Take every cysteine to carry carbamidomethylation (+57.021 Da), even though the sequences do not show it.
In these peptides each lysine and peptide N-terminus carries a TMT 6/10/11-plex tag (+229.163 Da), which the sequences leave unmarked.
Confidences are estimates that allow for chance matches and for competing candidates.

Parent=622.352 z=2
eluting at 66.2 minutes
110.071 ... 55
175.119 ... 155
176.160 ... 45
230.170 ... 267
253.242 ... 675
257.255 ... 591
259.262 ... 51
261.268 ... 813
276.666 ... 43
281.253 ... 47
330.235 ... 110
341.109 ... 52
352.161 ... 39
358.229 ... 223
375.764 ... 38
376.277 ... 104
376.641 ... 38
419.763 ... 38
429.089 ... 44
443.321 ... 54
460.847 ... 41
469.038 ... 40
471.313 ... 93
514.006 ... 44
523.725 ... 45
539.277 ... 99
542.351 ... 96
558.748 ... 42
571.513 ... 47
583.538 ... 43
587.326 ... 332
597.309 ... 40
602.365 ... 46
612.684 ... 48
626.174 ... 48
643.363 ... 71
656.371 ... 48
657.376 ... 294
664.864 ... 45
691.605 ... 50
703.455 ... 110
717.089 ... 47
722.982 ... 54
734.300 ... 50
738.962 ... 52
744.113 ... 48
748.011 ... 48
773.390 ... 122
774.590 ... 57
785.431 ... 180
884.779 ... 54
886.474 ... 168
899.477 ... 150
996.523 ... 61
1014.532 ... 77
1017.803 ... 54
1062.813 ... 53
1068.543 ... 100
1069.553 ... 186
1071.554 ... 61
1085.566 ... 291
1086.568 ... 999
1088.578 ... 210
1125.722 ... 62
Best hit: QLADQNLGR (near certain, 99%)
Chemical formula: C49[13C]4H91N16[15N]O17; Share of listed intensity explained: 27%; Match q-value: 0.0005; From protein: Rho GTPase-activating protein 17/44 (MGAL_10B048851, A0A8B6CSD0); Protein positions: 16-24; Organism: Mytilus galloprovincialis; Neutral mass: 1242.689 Da; Order taken from the database: L7-G8
What each peak is:
175.119 y1
230.170 intact tag
330.235 a1
358.229 b1
443.321 a2
471.313 b2
542.351 b3
587.326 y5
657.376 b4
773.390 y7
785.431 b5
886.474 y8
899.477 b6

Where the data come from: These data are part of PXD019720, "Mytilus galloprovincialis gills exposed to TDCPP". Source species: Mytilus galloprovincialis. The sample: run type: fraction series; material: gills; mixed conditions: control, solvent control (acetone) and TDCPP 10 µg/L at 7 and 28 days; extract: high pH reversed-phase peptide fraction; fraction: fraction 3. enzyme=trypsin. MS/MS acquired on LTQ Orbitrap Elite.